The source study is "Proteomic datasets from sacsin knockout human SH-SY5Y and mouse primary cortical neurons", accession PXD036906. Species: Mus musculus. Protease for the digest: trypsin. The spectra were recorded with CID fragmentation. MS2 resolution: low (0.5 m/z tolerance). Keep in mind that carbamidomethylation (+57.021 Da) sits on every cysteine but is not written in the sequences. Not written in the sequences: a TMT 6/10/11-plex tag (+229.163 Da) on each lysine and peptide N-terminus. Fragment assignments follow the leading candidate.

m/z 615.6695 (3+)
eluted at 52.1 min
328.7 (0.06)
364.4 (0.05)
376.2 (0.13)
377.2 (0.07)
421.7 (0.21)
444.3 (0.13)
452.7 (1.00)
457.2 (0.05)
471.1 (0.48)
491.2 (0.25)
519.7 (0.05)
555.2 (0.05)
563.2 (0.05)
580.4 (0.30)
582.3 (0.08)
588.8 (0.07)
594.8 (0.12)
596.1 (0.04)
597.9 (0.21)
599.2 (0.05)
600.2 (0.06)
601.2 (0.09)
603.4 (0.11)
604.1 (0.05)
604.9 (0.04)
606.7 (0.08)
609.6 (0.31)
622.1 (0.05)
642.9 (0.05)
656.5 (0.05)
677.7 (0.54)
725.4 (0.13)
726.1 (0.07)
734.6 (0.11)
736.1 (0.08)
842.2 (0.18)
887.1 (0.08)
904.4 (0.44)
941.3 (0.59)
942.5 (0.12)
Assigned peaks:
m/z 376.2: y1
m/z 491.2: y2
m/z 622.1: y3
m/z 736.1: y4
m/z 904.4: y6
m/z 452.7: y6 2+
m/z 842.2: b6
m/z 421.7: b6 2+
m/z 941.3: b7
m/z 519.7: b8 2+
m/z 555.2: b9 2+
m/z 677.7: b11 2+
m/z 603.4: b10-H2O 2+
m/z 471.1: b2 or b7 2+
m/z 609.6: prec-H2O 3+
m/z 942.5: b7 M+1
Candidate: LQNAADVPANMDK
Confidence: 0.99
Close rivals: none close
PTMs: only the fixed ones
Mass error: -0.1 ppm
Explained intensity: 69%
Bond coverage: 7 of 12
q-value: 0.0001
Protein: Cytosolic purine 5'-nucleotidase (Nt5c2, Q3V1L4)
Protein positions: 9-21
Organism: Mus musculus
Neutral mass: 1843.987 Da